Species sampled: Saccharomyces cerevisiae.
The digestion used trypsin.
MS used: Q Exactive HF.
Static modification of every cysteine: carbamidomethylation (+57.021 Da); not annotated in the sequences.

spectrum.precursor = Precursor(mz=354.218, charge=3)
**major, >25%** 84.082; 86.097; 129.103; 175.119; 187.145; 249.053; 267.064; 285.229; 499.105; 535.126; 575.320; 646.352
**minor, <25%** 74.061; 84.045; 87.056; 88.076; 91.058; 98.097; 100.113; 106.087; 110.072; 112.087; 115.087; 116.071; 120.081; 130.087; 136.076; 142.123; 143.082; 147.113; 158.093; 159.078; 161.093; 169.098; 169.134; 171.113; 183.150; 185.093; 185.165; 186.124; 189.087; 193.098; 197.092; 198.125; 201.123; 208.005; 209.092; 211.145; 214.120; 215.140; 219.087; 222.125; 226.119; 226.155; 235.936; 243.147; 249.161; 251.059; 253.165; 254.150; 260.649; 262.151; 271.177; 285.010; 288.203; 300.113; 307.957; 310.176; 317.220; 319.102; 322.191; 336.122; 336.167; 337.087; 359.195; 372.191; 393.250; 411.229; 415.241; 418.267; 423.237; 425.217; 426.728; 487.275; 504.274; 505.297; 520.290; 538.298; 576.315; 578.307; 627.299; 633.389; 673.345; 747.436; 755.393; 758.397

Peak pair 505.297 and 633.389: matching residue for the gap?
Subtraction gives 128.092, which matches the residue mass of lysine (K) (128.095).

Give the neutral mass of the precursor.
First m/z − 1.00728, then × 3: 1059.632 Da.

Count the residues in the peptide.
The peptide is 10 residues long.

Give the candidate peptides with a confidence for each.
TLVNKSTGLK
Match confidence: 0.99

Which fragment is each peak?
86.097  imm(L/I)
129.103  y1-H2O
187.145  a2
84.082  imm(K-NH3)
147.113  y1
130.087  y1-NH3
505.297  y5
747.436  y7
633.389  y6
201.123  y4-NH3(2+)
74.061  y1(2+)
418.267  y4
215.140  b2
322.191  b6(2+)
415.241  y8-NH3(2+)
317.220  y3
411.229  b4-NH3
359.195  STGL internal
87.056  imm(N)